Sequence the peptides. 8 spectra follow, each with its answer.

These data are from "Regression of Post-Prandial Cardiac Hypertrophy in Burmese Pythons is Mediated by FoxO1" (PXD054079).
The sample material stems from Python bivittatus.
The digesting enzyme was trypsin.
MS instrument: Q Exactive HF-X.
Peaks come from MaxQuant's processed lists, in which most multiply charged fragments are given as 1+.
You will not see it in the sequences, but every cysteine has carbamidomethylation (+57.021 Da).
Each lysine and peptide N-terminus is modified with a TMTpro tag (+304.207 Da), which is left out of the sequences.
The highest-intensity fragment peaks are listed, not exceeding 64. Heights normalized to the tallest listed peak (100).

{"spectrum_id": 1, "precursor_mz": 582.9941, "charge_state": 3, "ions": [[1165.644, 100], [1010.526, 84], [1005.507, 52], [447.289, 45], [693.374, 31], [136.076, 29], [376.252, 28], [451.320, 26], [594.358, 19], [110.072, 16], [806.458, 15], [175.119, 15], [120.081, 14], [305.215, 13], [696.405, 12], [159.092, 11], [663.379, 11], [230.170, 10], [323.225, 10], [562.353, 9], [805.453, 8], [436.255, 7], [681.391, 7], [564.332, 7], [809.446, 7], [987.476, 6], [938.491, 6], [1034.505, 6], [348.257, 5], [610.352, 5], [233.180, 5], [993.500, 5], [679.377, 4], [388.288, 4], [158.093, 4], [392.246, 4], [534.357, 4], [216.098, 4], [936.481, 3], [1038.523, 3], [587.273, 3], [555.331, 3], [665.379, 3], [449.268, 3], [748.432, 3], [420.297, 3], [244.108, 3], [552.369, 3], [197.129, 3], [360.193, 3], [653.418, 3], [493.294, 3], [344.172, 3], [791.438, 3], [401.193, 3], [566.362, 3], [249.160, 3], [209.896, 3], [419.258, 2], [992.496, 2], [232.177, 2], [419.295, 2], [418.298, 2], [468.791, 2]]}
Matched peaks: [(451.320, "y1"), (696.405, "y3"), (376.252, "b1"), (447.289, "b2"), (594.358, "b3"), (681.391, "b4"), (809.446, "b5"), (938.491, "b6"), (679.377, "y3-NH3"), (663.379, "b4-H2O"), (791.438, "b5-H2O"), (348.257, "a1"), (419.295, "a2"), (566.362, "a3"), (120.081, "F immonium"), (305.215, "cleaved tag")]
Peptide: AAFSQEINMK 99%

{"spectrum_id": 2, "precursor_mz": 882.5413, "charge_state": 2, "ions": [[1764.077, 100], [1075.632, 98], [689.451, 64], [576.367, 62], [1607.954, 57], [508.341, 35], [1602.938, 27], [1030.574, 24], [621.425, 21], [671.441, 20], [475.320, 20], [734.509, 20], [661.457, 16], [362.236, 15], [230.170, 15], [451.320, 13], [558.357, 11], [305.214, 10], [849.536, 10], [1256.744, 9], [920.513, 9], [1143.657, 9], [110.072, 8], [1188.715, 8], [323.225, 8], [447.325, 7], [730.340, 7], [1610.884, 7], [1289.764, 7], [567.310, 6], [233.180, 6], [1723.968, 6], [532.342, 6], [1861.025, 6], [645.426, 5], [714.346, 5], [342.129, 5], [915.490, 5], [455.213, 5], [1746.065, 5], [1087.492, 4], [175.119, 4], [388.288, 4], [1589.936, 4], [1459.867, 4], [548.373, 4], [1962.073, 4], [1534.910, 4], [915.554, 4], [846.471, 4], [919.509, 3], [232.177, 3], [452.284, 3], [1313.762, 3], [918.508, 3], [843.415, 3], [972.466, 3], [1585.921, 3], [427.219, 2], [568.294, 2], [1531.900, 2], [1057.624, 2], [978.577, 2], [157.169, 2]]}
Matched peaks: [(451.320, "y1"), (508.341, "y2"), (621.425, "y3"), (734.509, "y4"), (849.536, "y5"), (978.577, "y6"), (1075.632, "y7"), (1188.715, "y8"), (1289.764, "y9"), (362.236, "b1"), (475.320, "b2"), (576.367, "b3"), (689.451, "b4"), (915.554, "b6"), (1030.574, "b7"), (1143.657, "b8"), (1256.744, "b9"), (1313.762, "b10"), (1057.624, "y7-H2O"), (558.357, "b3-H2O"), (671.441, "b4-H2O"), (447.325, "a2"), (548.373, "a3"), (661.457, "a4"), (1764.077, "prec"), (342.129, "internal PED"), (455.213, "internal IPED"), (568.294, "internal PEDIL"), (305.214, "cleaved tag")]
Peptide: GLTIPEDILGK 99%

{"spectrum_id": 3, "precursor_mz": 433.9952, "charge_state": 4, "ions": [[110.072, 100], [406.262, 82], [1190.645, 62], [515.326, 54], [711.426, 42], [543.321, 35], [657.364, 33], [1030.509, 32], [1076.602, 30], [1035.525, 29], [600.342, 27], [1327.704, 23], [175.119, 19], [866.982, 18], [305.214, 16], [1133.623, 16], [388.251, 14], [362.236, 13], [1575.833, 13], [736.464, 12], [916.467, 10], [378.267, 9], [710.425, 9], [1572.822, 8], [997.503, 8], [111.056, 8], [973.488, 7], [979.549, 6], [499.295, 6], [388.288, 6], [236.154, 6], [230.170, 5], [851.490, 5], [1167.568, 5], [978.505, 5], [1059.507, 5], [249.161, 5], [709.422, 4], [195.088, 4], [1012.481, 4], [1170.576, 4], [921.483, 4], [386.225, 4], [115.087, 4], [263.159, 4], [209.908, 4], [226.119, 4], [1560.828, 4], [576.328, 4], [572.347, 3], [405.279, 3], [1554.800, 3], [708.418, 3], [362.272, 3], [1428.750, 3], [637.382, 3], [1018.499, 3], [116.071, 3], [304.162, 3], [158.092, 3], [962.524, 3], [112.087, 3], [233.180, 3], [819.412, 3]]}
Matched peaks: [(175.119, "y1"), (304.162, "y2"), (736.464, "y3"), (851.490, "y4"), (979.549, "y5"), (1076.602, "y6"), (1133.623, "y7"), (1190.645, "y8"), (1327.704, "y9"), (406.262, "b1"), (543.321, "b2"), (600.342, "b3"), (657.364, "b4"), (997.503, "b7"), (158.092, "y1-NH3"), (962.524, "y5-NH3"), (263.159, "b2-H2O²⁺"), (378.267, "a1"), (515.326, "a2"), (572.347, "a3"), (866.982, "prec²⁺"), (195.088, "internal HG"), (226.119, "internal PQ"), (110.072, "H immonium"), (112.087, "R-NH3 immonium"), (305.214, "cleaved tag")]
Peptide: THGGPQDKER 99%

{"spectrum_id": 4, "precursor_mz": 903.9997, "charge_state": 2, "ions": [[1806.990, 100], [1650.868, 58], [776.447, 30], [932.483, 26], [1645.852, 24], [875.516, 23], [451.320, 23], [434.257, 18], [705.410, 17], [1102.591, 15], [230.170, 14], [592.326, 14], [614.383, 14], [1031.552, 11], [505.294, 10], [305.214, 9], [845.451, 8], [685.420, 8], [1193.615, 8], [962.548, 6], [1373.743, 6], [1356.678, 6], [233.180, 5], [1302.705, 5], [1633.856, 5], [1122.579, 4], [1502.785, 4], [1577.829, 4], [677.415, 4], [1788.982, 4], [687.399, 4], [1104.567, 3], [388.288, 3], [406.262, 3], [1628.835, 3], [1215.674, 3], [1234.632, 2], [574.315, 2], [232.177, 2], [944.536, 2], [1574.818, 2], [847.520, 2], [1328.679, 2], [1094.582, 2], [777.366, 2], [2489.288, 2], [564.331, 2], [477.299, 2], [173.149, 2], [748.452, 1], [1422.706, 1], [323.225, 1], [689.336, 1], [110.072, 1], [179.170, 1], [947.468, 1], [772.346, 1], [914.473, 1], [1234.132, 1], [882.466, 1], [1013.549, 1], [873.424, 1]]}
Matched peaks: [(451.320, "y1"), (614.383, "y2"), (685.420, "y3"), (845.451, "y4"), (932.483, "y5"), (1031.552, "y6"), (1102.591, "y7"), (1215.674, "y8"), (1302.705, "y9"), (1373.743, "y10"), (434.257, "b1"), (505.294, "b2"), (592.326, "b3"), (705.410, "b4"), (776.447, "b5"), (875.516, "b6"), (962.548, "b7"), (1122.579, "b8"), (1193.615, "b9"), (1356.678, "b10"), (914.473, "y5-H2O"), (1013.549, "y6-H2O"), (574.315, "b3-H2O"), (687.399, "b4-H2O"), (944.536, "b7-H2O"), (1104.567, "b8-H2O"), (406.262, "a1"), (477.299, "a2"), (564.331, "a3"), (677.415, "a4"), (748.452, "a5"), (847.520, "a6"), (1094.582, "a8"), (1328.679, "a10"), (1806.990, "prec"), (305.214, "cleaved tag")]
Peptide: EASLAVSCAYK 99%

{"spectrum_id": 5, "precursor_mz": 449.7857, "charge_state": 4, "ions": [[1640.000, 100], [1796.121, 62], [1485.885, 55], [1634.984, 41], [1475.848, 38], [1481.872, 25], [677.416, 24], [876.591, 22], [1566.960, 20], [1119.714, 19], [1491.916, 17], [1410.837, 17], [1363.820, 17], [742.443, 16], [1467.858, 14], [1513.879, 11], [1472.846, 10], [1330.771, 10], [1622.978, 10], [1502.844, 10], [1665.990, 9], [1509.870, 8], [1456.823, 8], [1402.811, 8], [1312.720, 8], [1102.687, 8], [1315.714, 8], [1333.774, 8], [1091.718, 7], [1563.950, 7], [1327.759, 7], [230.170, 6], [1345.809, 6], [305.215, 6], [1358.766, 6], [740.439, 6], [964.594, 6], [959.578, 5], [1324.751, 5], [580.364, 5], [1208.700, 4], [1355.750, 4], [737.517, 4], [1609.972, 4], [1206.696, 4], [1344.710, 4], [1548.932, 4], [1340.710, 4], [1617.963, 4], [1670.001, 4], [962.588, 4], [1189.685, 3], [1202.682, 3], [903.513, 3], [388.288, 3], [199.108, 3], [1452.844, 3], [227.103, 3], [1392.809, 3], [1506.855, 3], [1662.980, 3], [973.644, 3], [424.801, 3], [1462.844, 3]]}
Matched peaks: [(580.364, "y2"), (677.416, "y3"), (903.513, "y5"), (737.517, "b1"), (1119.714, "b4"), (1345.809, "b6"), (876.591, "b2-NH3"), (973.644, "b3-NH3"), (1102.687, "b4-NH3"), (1091.718, "a4"), (1796.121, "prec"), (305.215, "cleaved tag")]
Peptide: KRPEPEK 90%

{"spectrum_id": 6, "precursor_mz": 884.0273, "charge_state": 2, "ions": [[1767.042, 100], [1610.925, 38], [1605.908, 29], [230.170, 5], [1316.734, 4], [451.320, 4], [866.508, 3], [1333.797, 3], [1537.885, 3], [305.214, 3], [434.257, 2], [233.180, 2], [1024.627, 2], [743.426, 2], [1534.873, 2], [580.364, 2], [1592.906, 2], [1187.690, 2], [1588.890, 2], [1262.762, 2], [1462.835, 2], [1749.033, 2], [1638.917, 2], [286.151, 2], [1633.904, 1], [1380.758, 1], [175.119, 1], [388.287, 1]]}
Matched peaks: [(451.320, "y1"), (580.364, "y2"), (743.426, "y3"), (1262.762, "y5"), (1333.797, "y6"), (434.257, "b1"), (1024.627, "b4"), (1187.690, "b5"), (1316.734, "b6"), (1767.042, "prec"), (305.214, "cleaved tag")]
Peptide: EASKYEK 90%

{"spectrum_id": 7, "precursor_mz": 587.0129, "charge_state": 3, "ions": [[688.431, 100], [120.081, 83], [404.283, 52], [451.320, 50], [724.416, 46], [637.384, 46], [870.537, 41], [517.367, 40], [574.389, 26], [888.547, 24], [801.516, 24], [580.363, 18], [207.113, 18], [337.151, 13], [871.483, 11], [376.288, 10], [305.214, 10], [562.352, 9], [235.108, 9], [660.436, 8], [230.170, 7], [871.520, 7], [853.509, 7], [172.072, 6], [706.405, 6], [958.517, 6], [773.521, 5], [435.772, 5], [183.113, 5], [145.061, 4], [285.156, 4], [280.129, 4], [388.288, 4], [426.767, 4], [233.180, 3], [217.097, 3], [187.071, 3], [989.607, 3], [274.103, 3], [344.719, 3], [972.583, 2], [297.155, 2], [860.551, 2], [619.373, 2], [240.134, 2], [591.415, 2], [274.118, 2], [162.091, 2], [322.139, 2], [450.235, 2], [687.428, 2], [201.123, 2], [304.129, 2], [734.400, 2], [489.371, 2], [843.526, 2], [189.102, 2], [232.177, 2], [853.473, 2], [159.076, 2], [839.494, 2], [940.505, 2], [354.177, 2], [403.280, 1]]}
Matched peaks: [(451.320, "y1"), (580.363, "y2"), (637.384, "y3"), (724.416, "y4"), (871.483, "y5"), (958.517, "y6"), (404.283, "b1"), (517.367, "b2"), (574.389, "b3"), (688.431, "b4"), (801.516, "b5"), (888.547, "b6"), (562.352, "y2-H2O"), (619.373, "y3-H2O"), (706.405, "y4-H2O"), (853.473, "y5-H2O"), (940.505, "y6-H2O"), (870.537, "b6-H2O"), (871.520, "b6-NH3"), (376.288, "a1"), (489.371, "a2"), (660.436, "a4"), (773.521, "a5"), (860.551, "a6"), (145.061, "internal SG"), (159.076, "internal GE-CO"), (172.072, "internal GN"), (183.113, "internal LS-H2O"), (187.071, "internal GE"), (201.123, "internal LS"), (207.113, "internal SF-CO"), (217.097, "internal SF-H2O"), (235.108, "internal SF"), (274.103, "internal SGE"), (285.156, "internal IGN"), (304.129, "internal SFS-H2O"), (322.139, "internal SFS"), (120.081, "F immonium"), (305.214, "cleaved tag")]
Peptide: VIGNLSFSGEK 99%

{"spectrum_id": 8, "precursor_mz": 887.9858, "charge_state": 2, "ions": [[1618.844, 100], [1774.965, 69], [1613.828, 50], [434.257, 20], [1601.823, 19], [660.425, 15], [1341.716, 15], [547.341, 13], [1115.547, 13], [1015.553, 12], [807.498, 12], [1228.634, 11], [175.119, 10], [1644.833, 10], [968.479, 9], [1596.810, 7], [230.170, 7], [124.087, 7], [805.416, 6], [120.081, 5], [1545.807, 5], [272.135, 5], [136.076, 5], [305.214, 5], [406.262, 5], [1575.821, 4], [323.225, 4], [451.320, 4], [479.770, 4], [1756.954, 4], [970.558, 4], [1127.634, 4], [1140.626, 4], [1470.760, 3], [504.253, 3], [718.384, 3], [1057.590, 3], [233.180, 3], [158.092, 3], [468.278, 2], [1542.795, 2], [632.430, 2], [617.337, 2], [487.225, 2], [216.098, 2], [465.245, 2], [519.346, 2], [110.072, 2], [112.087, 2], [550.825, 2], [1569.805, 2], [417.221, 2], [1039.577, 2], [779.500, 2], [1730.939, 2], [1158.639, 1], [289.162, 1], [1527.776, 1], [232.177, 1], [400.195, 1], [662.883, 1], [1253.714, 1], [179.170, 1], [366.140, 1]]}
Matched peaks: [(175.119, "y1"), (289.162, "y2"), (417.221, "y3"), (504.253, "y4"), (617.337, "y5"), (718.384, "y6"), (805.416, "y7"), (968.479, "y8"), (1115.547, "y9"), (1228.634, "y10"), (1341.716, "y11"), (434.257, "b1"), (547.341, "b2"), (660.425, "b3"), (807.498, "b4"), (970.558, "b5"), (1057.590, "b6"), (1158.639, "b7"), (158.092, "y1-NH3"), (272.135, "y2-NH3"), (400.195, "y3-NH3"), (487.225, "y4-NH3"), (1039.577, "b6-H2O"), (1140.626, "b7-H2O"), (1253.714, "b8-H2O"), (406.262, "a1"), (519.346, "a2"), (632.430, "a3"), (779.500, "a4"), (1774.965, "prec"), (112.087, "R-NH3 immonium"), (120.081, "F immonium"), (136.076, "Y immonium"), (305.214, "cleaved tag")]
Peptide: ELLFYSTLSQNR 99%